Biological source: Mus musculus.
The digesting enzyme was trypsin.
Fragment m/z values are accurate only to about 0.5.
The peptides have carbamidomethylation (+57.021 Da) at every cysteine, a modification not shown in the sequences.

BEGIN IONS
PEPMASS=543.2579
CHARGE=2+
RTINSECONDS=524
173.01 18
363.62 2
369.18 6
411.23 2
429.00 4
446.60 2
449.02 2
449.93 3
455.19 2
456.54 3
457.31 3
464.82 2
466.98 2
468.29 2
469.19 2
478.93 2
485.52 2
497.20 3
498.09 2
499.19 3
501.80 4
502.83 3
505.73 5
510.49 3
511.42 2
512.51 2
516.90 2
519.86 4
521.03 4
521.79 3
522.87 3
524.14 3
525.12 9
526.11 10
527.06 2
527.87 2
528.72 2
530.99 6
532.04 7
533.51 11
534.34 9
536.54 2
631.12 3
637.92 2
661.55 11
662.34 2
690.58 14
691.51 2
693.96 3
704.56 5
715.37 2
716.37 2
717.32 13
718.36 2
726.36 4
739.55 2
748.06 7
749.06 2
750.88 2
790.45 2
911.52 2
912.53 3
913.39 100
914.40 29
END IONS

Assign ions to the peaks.
173.01  y2 +PG
369.18  y4 +PV
717.32  b6
913.39  b8 +PV
718.36  b6 isotope
914.40  b8 isotope

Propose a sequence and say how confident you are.
MADHYVPVPG
Match confidence: confident
Other possibilities: none found

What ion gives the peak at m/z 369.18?
You are looking at y4 at m/z 369.18, which corresponds to the last 4 residues (PVPG), charge 1+.

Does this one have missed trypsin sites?
No, none.

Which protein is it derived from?
Acetyl-CoA carboxylase 1 (Acaca, Q5SWU9), residues 170 to 179.